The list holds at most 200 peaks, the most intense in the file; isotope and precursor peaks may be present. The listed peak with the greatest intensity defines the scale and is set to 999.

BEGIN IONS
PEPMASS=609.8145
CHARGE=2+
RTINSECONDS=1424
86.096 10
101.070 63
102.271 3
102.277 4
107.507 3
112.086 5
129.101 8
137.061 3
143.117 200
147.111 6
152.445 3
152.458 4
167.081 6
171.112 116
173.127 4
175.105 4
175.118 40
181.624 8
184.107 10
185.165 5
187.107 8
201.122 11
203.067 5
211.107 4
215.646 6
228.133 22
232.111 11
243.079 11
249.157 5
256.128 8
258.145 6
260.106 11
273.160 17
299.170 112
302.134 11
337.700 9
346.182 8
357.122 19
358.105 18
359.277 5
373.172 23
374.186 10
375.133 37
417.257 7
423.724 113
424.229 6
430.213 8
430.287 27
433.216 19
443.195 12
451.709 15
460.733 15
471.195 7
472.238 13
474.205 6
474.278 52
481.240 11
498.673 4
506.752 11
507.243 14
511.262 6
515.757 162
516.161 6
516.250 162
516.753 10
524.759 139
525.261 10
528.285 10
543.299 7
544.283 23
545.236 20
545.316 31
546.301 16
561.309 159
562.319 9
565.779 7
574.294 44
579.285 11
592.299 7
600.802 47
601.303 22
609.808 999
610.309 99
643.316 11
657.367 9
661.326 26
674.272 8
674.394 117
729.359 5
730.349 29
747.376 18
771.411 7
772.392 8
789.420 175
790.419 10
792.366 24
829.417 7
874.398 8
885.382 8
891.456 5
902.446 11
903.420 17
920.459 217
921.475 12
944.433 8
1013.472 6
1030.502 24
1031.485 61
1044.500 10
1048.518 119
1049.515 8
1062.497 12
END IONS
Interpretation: AVQMDISGNRK (prob. 99%)
Modified residues: none; Molecular formula: C49H87N17O17S; Monoisotopic mass: 1217.6187 Da; Backbone bonds with an ion: 9 of 10; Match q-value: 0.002; Measured neutral mass: 1217.614 Da
Fragment matches: {"86.096": "imm L/I", "101.070": "imm Q", "112.086": "imm R-NH3", "129.101": "y1-H2O", "143.117": "a2", "147.111": "y1", "171.112": "b2", "173.127": "IS-CO internal", "201.122": "IS internal", "228.133": "VQ internal", "232.111": "QM-CO internal", "258.145": "ISG internal", "260.106": "QM internal", "299.170": "b3", "337.700": "y6++", "373.172": "DISG internal", "375.133": "QMD internal", "417.257": "y3", "430.213": "b4", "460.733": "y8++", "474.278": "y4", "515.757": "y9-H2O++", "516.250": "y9-NH3++", "516.753": "y9-NH3++ 13C", "524.759": "y9++", "525.261": "y9++ 13C", "543.299": "y5-H2O", "544.283": "y5-NH3", "545.236": "b5", "561.309": "y5", "565.779": "y10-NH3++", "574.294": "y10++", "600.802": "precursor-H2O++", "601.303": "precursor-H2O++ 13C", "657.367": "y6-NH3", "674.394": "y6", "771.411": "y7-H2O", "772.392": "y7-NH3", "789.420": "y7", "790.419": "y7 13C", "902.446": "y8-H2O", "920.459": "y8", "1030.502": "y9-H2O", "1031.485": "y9-NH3", "1048.518": "y9", "1049.515": "y9 13C"}

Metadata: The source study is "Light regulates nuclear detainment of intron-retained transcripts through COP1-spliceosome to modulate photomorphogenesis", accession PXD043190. Derived from Arabidopsis thaliana. Sample details: genotype: DCS1 overexpression (YFP tag); treatment: immunoprecipitation bait DCS1 (YFP tag). Digest: trypsin. Instrument used: Orbitrap Fusion. Fragmentation used: HCD.